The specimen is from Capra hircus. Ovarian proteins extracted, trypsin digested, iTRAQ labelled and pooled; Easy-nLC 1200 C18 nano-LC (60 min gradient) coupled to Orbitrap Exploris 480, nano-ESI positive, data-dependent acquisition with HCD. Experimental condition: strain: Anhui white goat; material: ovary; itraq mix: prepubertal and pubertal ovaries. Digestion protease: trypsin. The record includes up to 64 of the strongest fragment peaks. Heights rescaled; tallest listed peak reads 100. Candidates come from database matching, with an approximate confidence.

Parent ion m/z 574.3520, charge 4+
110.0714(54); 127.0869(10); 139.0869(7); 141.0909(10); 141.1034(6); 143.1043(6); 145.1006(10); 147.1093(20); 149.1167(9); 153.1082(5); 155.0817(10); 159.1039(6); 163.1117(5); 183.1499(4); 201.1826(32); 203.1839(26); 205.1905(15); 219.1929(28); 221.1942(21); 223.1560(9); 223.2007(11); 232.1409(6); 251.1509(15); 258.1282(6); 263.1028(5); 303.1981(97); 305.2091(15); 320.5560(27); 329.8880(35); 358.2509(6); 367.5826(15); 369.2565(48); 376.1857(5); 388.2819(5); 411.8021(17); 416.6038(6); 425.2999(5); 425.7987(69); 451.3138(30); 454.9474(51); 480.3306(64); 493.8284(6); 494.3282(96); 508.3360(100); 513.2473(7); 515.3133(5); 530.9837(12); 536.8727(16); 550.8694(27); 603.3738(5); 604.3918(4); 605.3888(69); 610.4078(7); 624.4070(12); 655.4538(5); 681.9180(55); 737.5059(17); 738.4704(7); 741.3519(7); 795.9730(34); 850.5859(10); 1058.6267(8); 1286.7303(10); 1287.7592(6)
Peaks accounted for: 451.3138 [y1] | 508.3360 [y2] | 605.3888 [y3] | 303.1981 [y3 2+] | 737.5059 [b1] | 369.2565 [b1 2+] | 850.5859 [b2] | 425.7987 [b2 2+] | 494.3282 [b3 2+] | 329.8880 [b3 3+] | 550.8694 [b4 2+] | 367.5826 [b4 3+] | 624.4070 [b5 2+] | 416.6038 [b5 3+] | 681.9180 [b6 2+] | 454.9474 [b6 3+] | 795.9730 [b8 2+] | 530.9837 [b8 3+] | 127.0869 [int. PG-CO] | 155.0817 [int. PG] | 223.1560 [int. LH-CO] | 251.1509 [int. LH] | 263.1028 [int. FD] | 376.1857 [int. LFD] | 110.0714 [immonium H] | 305.2091 [intact tag]
Putative peptide: [iTRAQ8plex]-K[iTRAQ8plex]LHLFDIDVPGK[iTRAQ8plex]
Confidence: confident, 99%
Other possibilities: none in contention
Calculated mass: 2293.3926 Da
Bond coverage: 10 of 11
From protein: Omega-amidase NIT2 (NIT2, A0A8C2N790)
Position in protein: 135-146
Protein's organism: Capra hircus
Measured neutral mass: 2293.379 Da